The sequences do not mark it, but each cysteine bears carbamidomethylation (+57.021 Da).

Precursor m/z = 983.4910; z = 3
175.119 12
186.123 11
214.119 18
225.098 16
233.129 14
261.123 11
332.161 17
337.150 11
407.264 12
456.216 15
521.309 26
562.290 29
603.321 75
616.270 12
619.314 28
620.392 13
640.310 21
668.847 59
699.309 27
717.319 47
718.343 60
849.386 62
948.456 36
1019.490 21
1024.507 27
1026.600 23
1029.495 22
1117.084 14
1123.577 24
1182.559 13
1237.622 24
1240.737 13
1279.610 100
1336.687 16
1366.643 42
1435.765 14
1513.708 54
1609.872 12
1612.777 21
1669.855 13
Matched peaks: {"1279.610": "y13", "603.321": "y7", "849.386": "y9", "718.343": "y8", "668.847": "b12^2", "1513.708": "y15", "717.319": "b6", "1366.643": "y14", "948.456": "y10", "562.290": "b10^2", "619.314": "b11^2", "1024.507": "b9", "699.309": "b6-H2O", "521.309": "PPLVN internal", "1123.577": "b10", "1237.622": "b11", "640.310": "y13^2", "1612.777": "y16", "1019.490": "y11", "214.119": "VN internal", "332.161": "FSP internal", "1336.687": "b12", "225.098": "b2", "456.216": "b8^2", "233.129": "PY-CO internal", "1435.765": "b13", "1669.855": "b15", "1182.559": "y12", "616.270": "b5", "175.119": "y1", "407.264": "PPLV internal", "186.123": "VN-CO internal", "261.123": "PY internal"}
Top hit: SHIDYTPPLVNVVFSPYAVMN[+0.9840]GGSGAVR
How sure: firm, 99%
Alternative assignments: nothing close
Theoretical neutral mass: 2947.4538 Da | Mass error: -0.9 ppm | Backbone bonds with an ion: 18 of 27 | From protein: M23ase beta-sheet core domain-containing protein (aq_1743, O67629) | Taxon: Aquifex aeolicus | Measured neutral mass: 2947.451 Da | Stretches of unproven order: S1-H2, I3-Y5, G22-V27

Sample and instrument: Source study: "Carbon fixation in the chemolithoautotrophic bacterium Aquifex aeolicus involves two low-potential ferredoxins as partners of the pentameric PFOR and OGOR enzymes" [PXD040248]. Material from Aquifex aeolicus was analysed. Protease: trypsin. The instrument in this experiment was Q Exactive; ions were fragmented by HCD.